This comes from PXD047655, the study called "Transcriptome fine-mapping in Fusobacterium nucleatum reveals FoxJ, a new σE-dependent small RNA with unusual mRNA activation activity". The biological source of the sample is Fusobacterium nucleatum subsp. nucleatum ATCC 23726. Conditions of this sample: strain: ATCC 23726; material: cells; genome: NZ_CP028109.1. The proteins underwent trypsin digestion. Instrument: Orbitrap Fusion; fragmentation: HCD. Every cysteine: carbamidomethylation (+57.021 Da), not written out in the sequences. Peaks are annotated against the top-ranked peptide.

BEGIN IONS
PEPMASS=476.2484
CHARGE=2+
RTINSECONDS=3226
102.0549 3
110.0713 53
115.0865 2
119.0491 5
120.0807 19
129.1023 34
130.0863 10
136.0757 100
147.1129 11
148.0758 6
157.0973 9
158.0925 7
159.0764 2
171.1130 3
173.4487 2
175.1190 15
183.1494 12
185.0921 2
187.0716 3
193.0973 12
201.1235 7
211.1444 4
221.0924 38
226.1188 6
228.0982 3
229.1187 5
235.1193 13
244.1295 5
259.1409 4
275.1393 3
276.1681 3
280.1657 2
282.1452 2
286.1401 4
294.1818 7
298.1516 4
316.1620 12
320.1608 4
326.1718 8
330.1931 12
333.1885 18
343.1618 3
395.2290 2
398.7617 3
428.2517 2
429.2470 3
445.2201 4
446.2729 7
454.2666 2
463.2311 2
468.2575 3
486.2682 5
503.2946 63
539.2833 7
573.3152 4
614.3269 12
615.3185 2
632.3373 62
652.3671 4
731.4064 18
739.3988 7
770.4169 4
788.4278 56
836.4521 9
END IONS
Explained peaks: y1 (175.12), y2 (276.17), y3 (333.19), y4 (446.27), y5 (503.29), y6 (632.34), y7 (731.41), y8 (788.43), b2 (221.09), b3 (320.16), y1-17 (158.09), y2-17 (259.14), y3-17 (316.16), y4-17 (429.25), y5-17 (486.27), y6-18 (614.33), y8-18 (770.42), a2 (193.10), internal GV-28 (129.10), internal GV (157.10), internal GT (159.08), internal GI (171.11), internal EG (187.07), internal VE-28 (201.12), internal VE (229.12), internal GVE (286.14), internal GVEG (343.16), immonium E (102.05), immonium Y (136.08)
Sequence: YGVEGIGTR
P(correct): 0.99
Competing matches: n/a
Modified residues: none | Elemental formula: C41H66N12O14 | Calculated mass: 950.4821 Da | Matched intensity: 68% | Order not shown by the fragments: none